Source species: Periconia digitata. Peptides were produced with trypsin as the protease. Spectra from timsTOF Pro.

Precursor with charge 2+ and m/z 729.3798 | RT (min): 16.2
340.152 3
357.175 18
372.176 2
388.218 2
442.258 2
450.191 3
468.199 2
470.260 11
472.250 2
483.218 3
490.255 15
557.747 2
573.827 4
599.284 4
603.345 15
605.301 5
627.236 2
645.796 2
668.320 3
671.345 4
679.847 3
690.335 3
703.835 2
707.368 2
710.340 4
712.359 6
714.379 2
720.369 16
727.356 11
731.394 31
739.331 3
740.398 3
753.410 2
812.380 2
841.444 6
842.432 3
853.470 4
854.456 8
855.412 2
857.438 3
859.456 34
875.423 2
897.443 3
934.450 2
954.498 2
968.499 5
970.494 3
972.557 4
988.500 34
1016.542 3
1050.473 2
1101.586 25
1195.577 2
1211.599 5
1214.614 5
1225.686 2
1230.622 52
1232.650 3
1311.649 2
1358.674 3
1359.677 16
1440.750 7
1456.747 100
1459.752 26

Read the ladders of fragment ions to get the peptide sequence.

With a charge of 2+, the precursor at m/z 729.3798 amounts to 1456.745 Da as a neutral molecule.

y series from the C-terminal end, starting value H2O + H+ (19.018):
y 490.255: +471.237 = an unread stretch
y 603.345: +113.090 = L/I
y 731.394: +128.049 = Q
y 859.456: +128.062 = Q
y 988.500: +129.044 = E
y 1101.586: +113.086 = L/I
y 1230.622: +129.036 = E
y 1358.674: +128.052 = Q
MH+ exceeds the last y ion by 99.08, corresponding to V

Series: b; read from: N-terminus; start: a proton (1.007):
b 357.175: +356.168 = an unread stretch
b 470.260: +113.085 = L/I
b 727.356: +257.096 = a gap consistent with C(+57.02) + P, or E + Q
b 855.412: +128.056 = Q
b 968.499: +113.087 = L/I
b 1311.649: +343.150 = an unread stretch
What is left from the last b ion to MH+ less water: 128.09 = K

Combined: VQELEQQL[343.150 Da]K. These steps give only the mass of each gap. Mass does not tell L from I, so L stands for either.

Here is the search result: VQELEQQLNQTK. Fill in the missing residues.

The gap of 343.150 is NQT, calculated 343.149.
Peptide mass: 1456.752 Da (calculated).

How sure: 0.99
Matched peaks: {"b3-17": 340.15, "b3": 357.18, "internal-ELE": 372.18, "b4": 470.26, "y4-18": 472.25, "y4": 490.26, "y5": 603.35, "y11^2+": 679.85, "b6-17": 710.34, "y6-17": 714.38, "prec-18^2+": 720.37, "b6": 727.36, "y6": 731.39, "y7-18": 841.44, "y7-17": 842.43, "b7": 855.41, "y7": 859.46, "b8": 968.50, "y8-18": 970.49, "y8": 988.50, "y9": 1101.59, "y10": 1230.62, "b11": 1311.65, "y11": 1358.67}